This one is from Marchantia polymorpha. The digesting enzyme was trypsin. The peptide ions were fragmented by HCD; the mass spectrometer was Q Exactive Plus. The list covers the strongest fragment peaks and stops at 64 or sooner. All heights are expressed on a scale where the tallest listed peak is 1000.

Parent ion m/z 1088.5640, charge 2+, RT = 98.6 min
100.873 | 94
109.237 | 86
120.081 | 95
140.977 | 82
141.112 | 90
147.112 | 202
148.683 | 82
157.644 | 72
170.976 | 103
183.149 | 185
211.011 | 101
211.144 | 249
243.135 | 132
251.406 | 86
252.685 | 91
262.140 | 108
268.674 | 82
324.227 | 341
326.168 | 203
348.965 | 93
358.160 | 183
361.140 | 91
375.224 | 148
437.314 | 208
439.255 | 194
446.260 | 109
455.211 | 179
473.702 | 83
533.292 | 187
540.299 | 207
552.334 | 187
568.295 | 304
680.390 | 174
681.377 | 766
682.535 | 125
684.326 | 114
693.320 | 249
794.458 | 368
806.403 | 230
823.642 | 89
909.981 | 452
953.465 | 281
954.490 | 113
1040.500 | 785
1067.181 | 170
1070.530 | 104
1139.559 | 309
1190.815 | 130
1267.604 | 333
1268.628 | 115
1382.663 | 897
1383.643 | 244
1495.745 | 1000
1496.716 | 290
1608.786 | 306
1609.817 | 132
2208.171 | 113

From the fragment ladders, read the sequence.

The neutral mass of the precursor (m/z 1088.5640, 2+) is 2175.113 Da.

Beginning at water plus a proton (19.018), read the y ions from the C-terminus:
y1 147.112: +128.094 = K
y2 262.140: +115.028 = D
y3 375.224: +113.084 = L/I
y4 446.260: +71.036 = A
y5 533.292: +87.032 = S
y6 693.320: +160.028 = C(+57.02)
y7 806.403: +113.083 = L/I
y8 953.465: +147.062 = F
y9 1040.500: +87.035 = S
y10 1139.559: +99.059 = V
y11 1267.604: +128.045 = Q
From the last y ion up to MH+: 908.52 = an open gap

Take a proton (1.007) as the start and read the b series from the N-terminus:
b2 243.135: +242.128 = tentatively E + L/I, or K + N, order unknown
b3 358.160: +115.025 = D
b4 455.211: +97.051 = P
b5 568.295: +113.084 = L/I
b6 681.377: +113.082 = L/I
b7 794.458: +113.081 = L/I

The complement of y 1267.604 lies 115.07 from b 794.458: D

Partial sequence: [242.128]DPLLLDQVSFLC(cam)SALDK. Read L as L or I.

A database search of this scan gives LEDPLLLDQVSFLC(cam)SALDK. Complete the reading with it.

Gap 242.128 -> LE (242.127)
The whole peptide comes to 2175.113 Da, against 2175.113 measured.

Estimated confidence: secure, 99%
Ions assigned:
- 120.081: F immonium
- 147.112: y1
- 183.149: int(PL-CO)
- 211.144: int(PL)
- 243.135: b2
- 262.140: y2
- 324.227: int(PLL)
- 326.168: int(DPL)
- 358.160: b3
- 375.224: y3
- 439.255: int(DPLL)
- 446.260: y4
- 455.211: b4
- 533.292: y5
- 540.299: a5
- 552.334: int(PLLLD)
- 568.295: b5
- 680.390: int(PLLLDQ)
- 681.377: b6
- 693.320: y6
- 794.458: b7
- 806.403: y7
- 909.981: y16 2+
- 953.465: y8
- 1040.500: y9
- 1139.559: y10
- 1267.604: y11
- 1382.663: y12
- 1495.745: y13